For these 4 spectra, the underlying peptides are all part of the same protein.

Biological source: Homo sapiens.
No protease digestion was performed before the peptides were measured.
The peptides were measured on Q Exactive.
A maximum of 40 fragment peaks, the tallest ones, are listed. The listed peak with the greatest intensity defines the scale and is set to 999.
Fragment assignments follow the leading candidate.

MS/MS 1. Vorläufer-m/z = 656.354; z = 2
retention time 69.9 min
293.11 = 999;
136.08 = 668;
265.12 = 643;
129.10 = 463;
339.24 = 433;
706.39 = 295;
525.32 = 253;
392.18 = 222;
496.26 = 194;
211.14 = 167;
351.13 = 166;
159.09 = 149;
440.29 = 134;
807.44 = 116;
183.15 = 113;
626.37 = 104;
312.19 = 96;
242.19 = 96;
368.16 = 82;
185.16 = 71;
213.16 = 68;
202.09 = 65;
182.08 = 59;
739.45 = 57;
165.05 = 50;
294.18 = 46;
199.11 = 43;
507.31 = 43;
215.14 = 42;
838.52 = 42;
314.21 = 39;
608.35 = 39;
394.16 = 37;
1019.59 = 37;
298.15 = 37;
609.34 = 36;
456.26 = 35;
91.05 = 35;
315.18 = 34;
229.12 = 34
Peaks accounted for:
182.08,y(1)
368.16,y(2)
496.26,y(3)
609.34,y(4)
706.39,y(5)
807.44,y(6)
1019.59,y(8)
293.11,b(2)
392.18,b(3)
265.12,a(2)
183.15,int. PL-CO
185.16,int. VL-CO
199.11,int. TP
211.14,int. PL
213.16,int. VL
215.14,int. LT
229.12,int. EV
242.19,int. LK
294.18,int. LTP-H2O
312.19,int. LTP
314.21,int. VLT
315.18,int. KW
339.24,int. PLK
440.29,int. TPLK
525.32,int. PLKW
136.08,Y immonium
159.09,W immonium
First choice: YEVLTPLKWY (confidence 99%)

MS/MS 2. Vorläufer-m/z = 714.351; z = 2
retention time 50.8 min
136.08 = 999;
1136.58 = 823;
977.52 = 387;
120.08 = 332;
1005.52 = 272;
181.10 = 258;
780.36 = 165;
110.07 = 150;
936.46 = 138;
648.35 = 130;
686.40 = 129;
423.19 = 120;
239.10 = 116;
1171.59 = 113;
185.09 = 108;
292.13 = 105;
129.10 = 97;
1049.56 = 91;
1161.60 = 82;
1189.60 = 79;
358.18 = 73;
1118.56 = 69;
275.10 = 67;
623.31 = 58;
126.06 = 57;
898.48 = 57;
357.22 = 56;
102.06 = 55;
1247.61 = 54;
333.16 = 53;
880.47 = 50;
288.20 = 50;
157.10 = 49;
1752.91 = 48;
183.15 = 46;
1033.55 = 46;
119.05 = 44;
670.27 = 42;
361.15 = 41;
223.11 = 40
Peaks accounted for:
239.10,y(2)
423.19,y(4)
780.36,y(7)
936.46,y(8)
1136.58,y(10)
292.13,b(2)
648.35,b(5)
1005.52,b(8)
1189.60,b(10)
1118.56,y(10)-H2O
1247.61,y(11)-NH3
275.10,b(2)-NH3
361.15,b(3)-H2O
1171.59,b(10)-H2O
977.52,a(8)
1161.60,a(10)
157.10,int. PS-CO
185.09,int. PS
357.22,int. SIR
358.18,int. PPY
136.08,Y immonium
First choice: YQSIRPPYPSYG (confidence 99%)

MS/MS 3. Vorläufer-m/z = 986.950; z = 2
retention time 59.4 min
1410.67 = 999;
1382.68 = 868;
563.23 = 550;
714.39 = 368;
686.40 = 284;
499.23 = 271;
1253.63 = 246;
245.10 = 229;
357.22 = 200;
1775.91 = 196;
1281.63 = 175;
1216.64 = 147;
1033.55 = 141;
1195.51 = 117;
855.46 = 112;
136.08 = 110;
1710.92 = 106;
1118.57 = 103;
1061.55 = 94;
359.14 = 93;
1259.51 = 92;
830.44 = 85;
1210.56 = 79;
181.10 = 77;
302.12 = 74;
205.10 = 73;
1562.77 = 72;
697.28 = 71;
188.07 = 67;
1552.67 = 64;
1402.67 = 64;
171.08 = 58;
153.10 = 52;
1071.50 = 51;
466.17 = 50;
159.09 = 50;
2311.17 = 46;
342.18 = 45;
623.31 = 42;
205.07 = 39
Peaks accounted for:
205.10,y(1)
466.17,y(4)
563.23,y(5)
1259.51,y(11)
357.22,b(3)
714.39,b(6)
1061.55,b(9)
1118.57,b(10)
1281.63,b(11)
1410.67,b(12)
499.23,y(5)-CH4SO
1195.51,y(11)-CH4SO
1552.67,y(14)-CH4SO
686.40,a(6)
1033.55,a(9)
1253.63,a(11)
1382.68,a(12)
205.07,int. M[+15.9949]G
245.10,int. PM[+15.9949]
302.12,int. PM[+15.9949]G
359.14,int. PM[+15.9949]GG
136.08,Y immonium
159.09,W immonium
First choice: SIRPPYPSYGYEPM[+15.9949]GGW (confidence 99%)

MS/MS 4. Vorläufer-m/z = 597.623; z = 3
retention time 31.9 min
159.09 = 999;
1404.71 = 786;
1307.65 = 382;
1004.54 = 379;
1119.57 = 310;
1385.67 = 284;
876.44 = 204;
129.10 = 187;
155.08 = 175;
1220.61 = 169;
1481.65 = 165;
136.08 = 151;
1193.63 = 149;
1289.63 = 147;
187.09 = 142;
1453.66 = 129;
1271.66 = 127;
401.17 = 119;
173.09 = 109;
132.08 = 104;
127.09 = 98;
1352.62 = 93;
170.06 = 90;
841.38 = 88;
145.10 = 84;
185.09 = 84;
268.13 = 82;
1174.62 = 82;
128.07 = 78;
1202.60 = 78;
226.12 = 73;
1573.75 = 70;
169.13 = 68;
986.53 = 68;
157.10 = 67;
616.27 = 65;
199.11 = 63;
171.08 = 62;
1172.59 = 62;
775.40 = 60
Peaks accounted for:
775.40,y(6)
876.44,y(7)
1004.54,y(8)
1119.57,y(9)
1220.61,y(10)
1307.65,y(11)
1404.71,y(12)
986.53,y(8)-H2O
1202.60,y(10)-H2O
1289.63,y(11)-H2O
1573.75,y(13)-NH3
173.09,a(2)
157.10,int. PS-CO
185.09,int. PS
401.17,int. PSTD
159.09,W immonium
First choice: EAWPSTDKTKREEVD (confidence 99%)

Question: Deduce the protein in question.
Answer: Amelogenin, X isoform (AMELX, Q99217).

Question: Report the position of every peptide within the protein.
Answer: YEVLTPLKWY (33-42), YQSIRPPYPSYG (42-53), SIRPPYPSYGYEPMGGW (44-60), EAWPSTDKTKREEVD (177-191).

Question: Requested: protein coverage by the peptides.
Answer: Of the 191 residues in the protein, the peptides cover 43, or 23%.